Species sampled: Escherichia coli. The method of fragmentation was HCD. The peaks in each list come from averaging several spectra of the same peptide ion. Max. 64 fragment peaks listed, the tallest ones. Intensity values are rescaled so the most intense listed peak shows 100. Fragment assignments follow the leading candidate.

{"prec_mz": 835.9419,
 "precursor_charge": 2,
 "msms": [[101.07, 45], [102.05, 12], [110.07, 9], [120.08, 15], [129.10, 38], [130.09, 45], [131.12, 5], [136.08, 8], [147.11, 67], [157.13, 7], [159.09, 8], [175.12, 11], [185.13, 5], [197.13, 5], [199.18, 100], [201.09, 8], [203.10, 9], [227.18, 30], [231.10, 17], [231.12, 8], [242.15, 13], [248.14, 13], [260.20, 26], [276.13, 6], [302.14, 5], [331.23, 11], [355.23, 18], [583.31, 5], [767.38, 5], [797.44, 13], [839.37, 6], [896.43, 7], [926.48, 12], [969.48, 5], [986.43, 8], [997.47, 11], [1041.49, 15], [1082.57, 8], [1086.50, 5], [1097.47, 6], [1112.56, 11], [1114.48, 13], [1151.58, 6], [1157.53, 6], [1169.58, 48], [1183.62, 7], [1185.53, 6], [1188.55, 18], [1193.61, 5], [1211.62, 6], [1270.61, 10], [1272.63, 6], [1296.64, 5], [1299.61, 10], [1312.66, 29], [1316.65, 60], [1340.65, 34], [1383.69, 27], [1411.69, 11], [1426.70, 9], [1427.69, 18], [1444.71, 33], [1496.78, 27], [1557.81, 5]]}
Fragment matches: y1 +K = 147.11, y2 +L = 260.20, y3 +A = 331.23, y8 = 926.48, y9 +W = 1112.56, y10 +G = 1169.58, y11 +F = 1316.65, y12 +Q = 1444.71, b2 +LI = 227.18, b3 +Q = 355.23, b7 = 896.43, b8 +T = 997.47, b10 +IT = 1211.62, b11 +E = 1340.65, b12 +A = 1411.69, y1-H2O = 129.10, y1-NH3 = 130.09, y10-H2O = 1151.58, y11-NH3 = 1299.61, y12-H2O = 1426.70, y12-NH3 = 1427.69, b10-H2O = 1193.61, a2 = 199.18, a8 = 969.48, a10 = 1183.62, a11 = 1312.66, a12 = 1383.69, internal AL-CO = 157.13, internal AL = 185.13, internal EA = 201.09, internal TE-CO = 203.10, internal TE = 231.10, internal IQ = 242.15, internal QF-CO = 248.14, internal QF = 276.13, internal TEA = 302.14, immonium Q = 101.07, immonium E = 102.05, immonium F = 120.08, immonium W = 159.09
Proposed sequence: LIQFGWETITEALK and a sodium ion in place of a proton (+21.982 Da), position not fixed by the fragments
Reliability: confident
Runners-up: none in contention
Protein: Ketol-acid reductoisomerase (NADP(+)) (ilvC, P05793) | Protein positions: 253-266 | Taxon: Escherichia coli